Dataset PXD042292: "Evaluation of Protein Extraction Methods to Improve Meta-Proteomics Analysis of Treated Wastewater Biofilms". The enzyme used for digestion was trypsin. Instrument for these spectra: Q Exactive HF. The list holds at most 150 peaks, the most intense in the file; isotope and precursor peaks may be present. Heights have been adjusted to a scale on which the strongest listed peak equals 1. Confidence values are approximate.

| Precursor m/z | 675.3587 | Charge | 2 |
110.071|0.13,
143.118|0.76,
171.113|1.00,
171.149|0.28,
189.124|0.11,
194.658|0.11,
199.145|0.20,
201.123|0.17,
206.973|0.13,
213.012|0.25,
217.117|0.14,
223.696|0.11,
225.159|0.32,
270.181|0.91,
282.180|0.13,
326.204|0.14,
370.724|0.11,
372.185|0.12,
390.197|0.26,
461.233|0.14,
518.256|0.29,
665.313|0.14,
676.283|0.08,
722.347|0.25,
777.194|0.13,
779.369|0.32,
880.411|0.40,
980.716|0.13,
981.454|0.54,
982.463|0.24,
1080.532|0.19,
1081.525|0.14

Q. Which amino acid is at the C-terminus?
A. Lysine (K).

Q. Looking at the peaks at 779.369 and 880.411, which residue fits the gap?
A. The peaks are 101.042 apart, matching threonine (T) with residue mass 101.048.

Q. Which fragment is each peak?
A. y3 +NEK (390.197), y4 +A (461.233), y5 +G (518.256), y7 +GF (722.347), y8 +G (779.369), y9 +T (880.411), y10 +T (981.454), y11 +V (1080.532), b2 +AV (171.113), b3 +V (270.181), y3-18 (372.185), a2 (143.118), internal-VV-28 (171.149), internal-VV (199.145), internal-VT (201.123), y10 13C (982.463)

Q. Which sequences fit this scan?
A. AVVVTTGGFGANEK
Confidence: 99%

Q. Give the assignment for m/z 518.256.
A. At m/z 518.256 the ion is y5, which denotes the last 5 residues (GANEK), charge 1+.

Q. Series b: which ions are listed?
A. b2 and b3.